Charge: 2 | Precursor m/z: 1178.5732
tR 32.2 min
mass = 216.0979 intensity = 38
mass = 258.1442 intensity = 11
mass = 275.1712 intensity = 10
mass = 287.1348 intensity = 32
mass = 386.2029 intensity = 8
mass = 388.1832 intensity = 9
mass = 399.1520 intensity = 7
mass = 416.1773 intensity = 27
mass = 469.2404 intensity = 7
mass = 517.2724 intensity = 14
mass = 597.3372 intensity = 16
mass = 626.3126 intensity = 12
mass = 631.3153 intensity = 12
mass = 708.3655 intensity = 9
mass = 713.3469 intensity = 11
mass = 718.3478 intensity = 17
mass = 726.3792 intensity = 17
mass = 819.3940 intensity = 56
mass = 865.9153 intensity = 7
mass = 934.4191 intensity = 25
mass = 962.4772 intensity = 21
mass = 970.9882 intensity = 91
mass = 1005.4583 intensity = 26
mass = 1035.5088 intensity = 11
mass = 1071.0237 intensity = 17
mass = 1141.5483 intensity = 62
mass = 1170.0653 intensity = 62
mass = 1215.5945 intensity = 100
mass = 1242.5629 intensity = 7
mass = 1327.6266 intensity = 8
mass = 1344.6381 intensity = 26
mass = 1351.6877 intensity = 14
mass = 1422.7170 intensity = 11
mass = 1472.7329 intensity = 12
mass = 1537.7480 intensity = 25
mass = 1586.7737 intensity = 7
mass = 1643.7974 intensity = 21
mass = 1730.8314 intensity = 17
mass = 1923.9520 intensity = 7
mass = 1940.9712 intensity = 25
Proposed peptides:
* SQAEPLSGNKEPLADTSNNQQK | 99%
Mods: none | Theoretical neutral mass: 2355.1302 Da | Error: +0.7 ppm | Explained intensity: 96% | Bonds covered: 16 of 21 | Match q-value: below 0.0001 | Observed mass: 2355.132 Da | Stretches of unproven order: S1-Q2, P5-L6, P12-L13, N19-Q20, Q21-K22
Fragment ions:
ion	m/z
b(2)	216.0979
y(2)-NH3	258.1442
y(2)	275.1712
b(3)	287.1348
y(3)-NH3	386.2029
a(4)	388.1832
b(4)-NH3	399.1520
b(4)	416.1773
int(NKEP)	469.2404
y(4)	517.2724
int(PLSGNK)	597.3372
b(6)	626.3126
y(5)	631.3153
b(7)	713.3469
y(6)	718.3478
y(7)	819.3940
y(16)(2+)	865.9153
y(8)	934.4191
y(18)-NH3(2+)	962.4772
y(18)(2+)	970.9882
y(9)	1005.4583
y(19)(2+)	1035.5088
y(20)(2+)	1071.0237
b(11)	1141.5483
precursor-NH3(2+)	1170.0653
y(11)	1215.5945
y(12)	1344.6381
b(13)	1351.6877
b(14)	1422.7170
y(13)	1472.7329
b(15)	1537.7480
y(14)	1586.7737
y(15)	1643.7974
y(16)	1730.8314
y(18)-NH3	1923.9520
y(18)	1940.9712

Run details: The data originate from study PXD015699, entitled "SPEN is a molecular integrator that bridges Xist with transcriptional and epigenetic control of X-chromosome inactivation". Organism of origin: Mus musculus. The sample: material: nuclear extract; extract: GFP-trap immunoprecipitate. Proteolysis was carried out with trypsin. Tandem mass spectra were obtained on Q Exactive HF-X by means of HCD fragmentation.